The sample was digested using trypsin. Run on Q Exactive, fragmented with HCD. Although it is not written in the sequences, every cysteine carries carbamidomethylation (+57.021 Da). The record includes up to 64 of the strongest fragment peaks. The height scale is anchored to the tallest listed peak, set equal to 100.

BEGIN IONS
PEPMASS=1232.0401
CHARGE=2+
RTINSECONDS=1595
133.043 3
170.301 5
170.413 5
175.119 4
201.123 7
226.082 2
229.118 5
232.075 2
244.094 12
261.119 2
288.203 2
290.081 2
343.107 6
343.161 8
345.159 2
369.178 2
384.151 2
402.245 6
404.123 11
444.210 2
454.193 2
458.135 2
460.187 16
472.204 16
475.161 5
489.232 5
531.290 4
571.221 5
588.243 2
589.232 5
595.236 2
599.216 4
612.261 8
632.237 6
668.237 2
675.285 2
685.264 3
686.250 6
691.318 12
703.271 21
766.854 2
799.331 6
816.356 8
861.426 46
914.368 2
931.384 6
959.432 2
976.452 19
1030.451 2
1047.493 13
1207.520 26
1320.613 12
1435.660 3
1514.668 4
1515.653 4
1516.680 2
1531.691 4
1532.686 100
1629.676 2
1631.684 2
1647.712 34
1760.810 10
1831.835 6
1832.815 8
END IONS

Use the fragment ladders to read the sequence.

Taking the precursor at m/z 1232.0401 with its charge of 2+, we get a neutral mass of 2462.066 Da.

y series, read from the C-terminus, beginning at water plus a proton (19.018):
y1 175.119: +156.101 = R
y2 288.203: +113.084 = L/I
y3 402.245: +114.042 = N
y4 531.290: +129.045 = E
y5 691.318: +160.028 = C(+57.02)
y7 861.426: +170.108 = a gap that fits A + V, or G + L/I (order open)
y8 976.452: +115.026 = a mass that would fit D
y9 1047.493: +71.041 = A
y10 1207.520: +160.027 = C(+57.02)
y11 1320.613: +113.093 = L/I
y13 1532.686: +212.073 = a gap that fits D + P (order open)
y14 1647.712: +115.026 = D
y15 1760.810: +113.098 = L/I
y16 1831.835: +71.025 = A
Delta (MH+ - last y): 631.24 = a stretch of undetermined residues

b series read N-terminus first; origin at a proton (1.007):
b2 229.118: +228.111 = a gap that fits D + L/I, or E + V, or M + P (order open)
b3 343.161: +114.043 = N
b4 472.204: +129.043 = E
b5 632.237: +160.033 = C(+57.02)
b6 703.271: +71.034 = A
b7 816.356: +113.085 = L/I
b8 931.384: +115.028 = D

Together the steps give [gap 228.111]NECALD[gap 212.073]LCA[gap 115.026][gap 170.108]CENLR, with each open stretch written as its mass. Mass does not tell L from I, so L stands for either.

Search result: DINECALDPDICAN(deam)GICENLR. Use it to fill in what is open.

DI accounts for the 228.111 gap (calc. 228.111).
PD accounts for the 212.073 gap (calc. 212.080).
N(deam) accounts for the 115.026 gap (calc. 115.027).
GI accounts for the 170.108 gap (calc. 170.106).
Calculated mass 2462.051 Da; observed 2462.066 Da.

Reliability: 99%
Ion assignments:
| m/z | ion |
|---|---|
| 175.119 | y1 +R |
| 288.203 | y2 +L |
| 402.245 | y3 +N |
| 531.290 | y4 +E |
| 691.318 | y5 +C |
| 861.426 | y7 +GI |
| 976.452 | y8 +N(deam) |
| 1047.493 | y9 +A |
| 1207.520 | y10 +C |
| 1320.613 | y11 +I |
| 1532.686 | y13 +PD |
| 1647.712 | y14 +D |
| 1760.810 | y15 +L |
| 1831.835 | y16 +A |
| 229.118 | b2 +DI |
| 343.161 | b3 +N |
| 472.204 | b4 +E |
| 632.237 | b5 +C |
| 703.271 | b6 +A |
| 816.356 | b7 +L |
| 931.384 | b8 +D |
| 959.432 | y8-NH3 |
| 1514.668 | y13-H2O |
| 1515.653 | y13-NH3 |
| 454.193 | b4-H2O |
| 685.264 | b6-H2O |
| 686.250 | b6-NH3 |
| 799.331 | b7-NH3 |
| 201.123 | a2 |
| 444.210 | a4 |
| 226.082 | int. NE-H2O |
| 232.075 | int. CA |
| 244.094 | int. NE |
| 290.081 | int. EC |
| 345.159 | int. CAL |
| 404.123 | int. NEC |
| 460.187 | int. CALD |
| 475.161 | int. NECA |
| 133.043 | immonium C(cam) |